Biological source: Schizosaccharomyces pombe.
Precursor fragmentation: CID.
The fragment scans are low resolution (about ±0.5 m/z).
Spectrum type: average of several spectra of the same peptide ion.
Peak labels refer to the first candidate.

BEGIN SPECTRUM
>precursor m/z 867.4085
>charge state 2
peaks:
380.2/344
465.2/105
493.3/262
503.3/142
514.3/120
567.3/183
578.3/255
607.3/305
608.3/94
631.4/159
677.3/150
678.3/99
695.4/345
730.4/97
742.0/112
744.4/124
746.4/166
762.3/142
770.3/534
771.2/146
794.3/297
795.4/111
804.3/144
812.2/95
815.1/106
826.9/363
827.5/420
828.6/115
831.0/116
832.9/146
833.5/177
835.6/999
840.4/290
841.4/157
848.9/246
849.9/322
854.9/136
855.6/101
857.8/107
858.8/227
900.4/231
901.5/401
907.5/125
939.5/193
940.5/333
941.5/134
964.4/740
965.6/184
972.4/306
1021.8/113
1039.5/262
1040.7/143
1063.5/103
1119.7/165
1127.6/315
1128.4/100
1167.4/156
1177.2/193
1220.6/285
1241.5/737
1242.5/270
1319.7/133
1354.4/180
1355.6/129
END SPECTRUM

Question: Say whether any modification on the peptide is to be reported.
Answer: Yes. Modification entry: cyclised carbamidomethylation on C1 and oxidation on M12.

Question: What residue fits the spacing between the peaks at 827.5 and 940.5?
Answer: Peak-to-peak difference 113.0; matches leucine or isoleucine (L/I), residue mass 113.1.

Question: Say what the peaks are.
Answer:
- 567.3: y5
- 695.4: y6 +Q
- 794.3: y7 +V
- 907.5: y8 +L
- 964.4: y9 +G
- 1127.6: y10 +Y
- 1241.5: y11 +N
- 746.4: y13^2+ +HI
- 380.2: b3 +C[+39.9949]VH
- 493.3: b4 +I
- 607.3: b5 +N
- 770.3: b6 +Y
- 827.5: b7 +G
- 940.5: b8 +L
- 1039.5: b9 +V
- 1167.4: b10 +Q
- 465.2: a4
- 608.3: b5 isotope
- 771.2: b6 isotope
- 795.4: y7 isotope
- 828.6: b7 isotope
- 941.5: b8 isotope
- 965.6: y9 isotope
- 1040.7: b9 isotope
- 1128.4: y10 isotope
- 1242.5: y11 isotope

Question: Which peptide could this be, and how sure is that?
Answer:
* C[+39.9949]VHINYGLVQGM[+15.9949]STR (secure)

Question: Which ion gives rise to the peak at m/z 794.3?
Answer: Ion: y7. m/z: 794.3. Corresponds to the last 7 residues (VQGMSTR), charge 1+.

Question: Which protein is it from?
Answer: Probable arginine--tRNA ligase, cytoplasmic (mrs1, O74781), residues 409 to 423.